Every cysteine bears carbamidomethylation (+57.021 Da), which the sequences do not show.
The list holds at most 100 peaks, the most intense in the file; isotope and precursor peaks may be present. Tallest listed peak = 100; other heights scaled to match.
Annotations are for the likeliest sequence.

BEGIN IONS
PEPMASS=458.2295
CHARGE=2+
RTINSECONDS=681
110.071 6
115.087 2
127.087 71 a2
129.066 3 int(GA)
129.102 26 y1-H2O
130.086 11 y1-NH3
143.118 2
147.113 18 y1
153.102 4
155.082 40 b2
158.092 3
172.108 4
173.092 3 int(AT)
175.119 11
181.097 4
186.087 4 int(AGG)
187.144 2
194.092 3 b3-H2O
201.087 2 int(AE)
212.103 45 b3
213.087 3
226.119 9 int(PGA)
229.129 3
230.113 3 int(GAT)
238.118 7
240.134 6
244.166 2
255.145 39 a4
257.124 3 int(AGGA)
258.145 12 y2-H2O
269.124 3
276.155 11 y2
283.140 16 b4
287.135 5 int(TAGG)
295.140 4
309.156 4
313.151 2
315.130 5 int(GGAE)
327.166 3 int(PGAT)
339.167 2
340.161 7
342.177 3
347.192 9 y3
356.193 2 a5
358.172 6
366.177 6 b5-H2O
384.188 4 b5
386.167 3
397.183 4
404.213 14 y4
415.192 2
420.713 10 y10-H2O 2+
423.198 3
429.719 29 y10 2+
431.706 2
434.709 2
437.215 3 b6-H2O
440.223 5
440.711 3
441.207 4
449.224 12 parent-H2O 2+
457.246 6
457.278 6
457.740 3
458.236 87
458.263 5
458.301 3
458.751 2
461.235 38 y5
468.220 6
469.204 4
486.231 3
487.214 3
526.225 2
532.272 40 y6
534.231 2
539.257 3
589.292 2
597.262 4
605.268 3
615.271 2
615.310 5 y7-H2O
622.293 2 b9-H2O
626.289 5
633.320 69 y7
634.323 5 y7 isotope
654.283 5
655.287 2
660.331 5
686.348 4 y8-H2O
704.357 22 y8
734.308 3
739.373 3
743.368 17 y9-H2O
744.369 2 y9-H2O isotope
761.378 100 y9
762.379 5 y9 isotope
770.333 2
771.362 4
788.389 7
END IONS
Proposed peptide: GPGATAGGAEK
Reliability: 0.99
PTMs: none
Formula: C37H62N12O15
Theoretical neutral mass: 914.4458 Da
Bond coverage: 10 of 10
Species: Homo sapiens

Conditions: Material from Homo sapiens was analysed. Experimental condition: clinical group: histologically normal; time: adult; material: kidney; extract: SDS-PAGE gel protein fractionation; method: gel fractionation, LTQ Orbitrap Elite; fraction: 28. Peptide fragmentation: HCD.